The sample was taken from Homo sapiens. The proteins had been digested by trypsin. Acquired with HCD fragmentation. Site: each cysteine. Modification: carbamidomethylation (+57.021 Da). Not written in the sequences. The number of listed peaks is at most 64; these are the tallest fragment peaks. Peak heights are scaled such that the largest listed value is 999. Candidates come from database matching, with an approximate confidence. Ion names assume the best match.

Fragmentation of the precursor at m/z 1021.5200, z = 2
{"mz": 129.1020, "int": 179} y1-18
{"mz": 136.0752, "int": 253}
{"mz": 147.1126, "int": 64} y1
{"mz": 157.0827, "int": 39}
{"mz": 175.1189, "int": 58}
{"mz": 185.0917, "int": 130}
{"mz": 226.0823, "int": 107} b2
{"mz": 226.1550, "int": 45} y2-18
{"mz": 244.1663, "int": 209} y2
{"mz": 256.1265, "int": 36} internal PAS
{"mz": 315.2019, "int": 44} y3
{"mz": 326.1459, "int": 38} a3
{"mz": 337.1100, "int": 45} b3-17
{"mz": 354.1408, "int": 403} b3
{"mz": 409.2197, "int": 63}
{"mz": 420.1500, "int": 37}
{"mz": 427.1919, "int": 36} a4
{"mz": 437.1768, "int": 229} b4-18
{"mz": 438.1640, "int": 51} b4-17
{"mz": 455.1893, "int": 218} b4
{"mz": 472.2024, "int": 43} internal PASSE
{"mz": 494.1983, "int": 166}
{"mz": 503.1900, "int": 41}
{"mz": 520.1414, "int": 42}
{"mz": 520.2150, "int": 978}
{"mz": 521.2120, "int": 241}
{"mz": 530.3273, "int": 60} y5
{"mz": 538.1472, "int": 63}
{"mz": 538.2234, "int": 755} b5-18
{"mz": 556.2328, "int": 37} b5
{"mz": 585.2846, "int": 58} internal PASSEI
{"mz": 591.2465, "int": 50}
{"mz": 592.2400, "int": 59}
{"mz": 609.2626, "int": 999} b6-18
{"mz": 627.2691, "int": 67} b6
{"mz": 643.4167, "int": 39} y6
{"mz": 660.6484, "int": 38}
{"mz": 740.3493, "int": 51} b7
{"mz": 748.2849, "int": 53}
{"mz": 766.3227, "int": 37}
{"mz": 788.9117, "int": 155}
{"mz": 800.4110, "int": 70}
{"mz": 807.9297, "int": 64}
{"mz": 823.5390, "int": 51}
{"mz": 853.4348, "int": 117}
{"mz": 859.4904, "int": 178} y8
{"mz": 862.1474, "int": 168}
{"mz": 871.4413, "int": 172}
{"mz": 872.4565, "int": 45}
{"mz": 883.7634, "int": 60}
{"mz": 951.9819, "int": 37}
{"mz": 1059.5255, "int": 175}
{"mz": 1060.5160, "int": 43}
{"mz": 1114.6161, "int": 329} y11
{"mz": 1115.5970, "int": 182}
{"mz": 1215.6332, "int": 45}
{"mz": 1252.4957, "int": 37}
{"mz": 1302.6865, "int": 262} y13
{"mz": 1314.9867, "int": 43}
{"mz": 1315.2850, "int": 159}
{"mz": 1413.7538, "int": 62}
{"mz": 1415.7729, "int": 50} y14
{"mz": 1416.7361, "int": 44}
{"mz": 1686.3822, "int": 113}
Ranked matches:
1. [Gln->pyro-Glu]-QNQTTAISTPASSEISKAPK [high, 99%]
Formula: C86H144N24O33 | Calculated mass: 2041.0328 Da | Error: -3.6 ppm | Explained intensity: 52% | Bonds covered: 13 of 19 | Species: Homo sapiens | Order not shown by the fragments: Q1-N2, S8-T9, P10-S12, S13-E14, S16-K17